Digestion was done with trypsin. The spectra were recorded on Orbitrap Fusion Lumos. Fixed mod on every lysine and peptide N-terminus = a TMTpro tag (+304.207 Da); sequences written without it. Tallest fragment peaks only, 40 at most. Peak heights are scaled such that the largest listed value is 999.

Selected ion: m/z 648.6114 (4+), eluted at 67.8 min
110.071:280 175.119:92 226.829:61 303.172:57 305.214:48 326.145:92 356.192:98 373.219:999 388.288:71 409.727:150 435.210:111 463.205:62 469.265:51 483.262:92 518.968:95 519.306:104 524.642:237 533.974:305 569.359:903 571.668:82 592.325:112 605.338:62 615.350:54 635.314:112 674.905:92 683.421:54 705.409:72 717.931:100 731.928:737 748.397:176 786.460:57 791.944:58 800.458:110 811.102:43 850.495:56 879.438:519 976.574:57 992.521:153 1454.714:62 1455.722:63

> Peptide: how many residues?
Residue count: 18.

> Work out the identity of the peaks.
ion	m/z
imm(H)	110.07
y1	175.12
whole tag	305.21
internal-PGGN	326.15
y3-17	356.19
y3	373.22
internal-PGGNH	463.21
b10^3+	533.97
b5^2+	569.36
b11^3+	571.67
b3	592.33
b12^3+	615.35
y5	635.31
b8^2+	674.91
b4	705.41
b9^2+	731.93
y6	748.40
b10-17^2+	791.94
b10^2+	800.46
y7	879.44
y8	992.52
y13	1454.71
y13 isotope	1455.72

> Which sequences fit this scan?
SAELKPGGNHIMLFDPTR
Probability: 0.99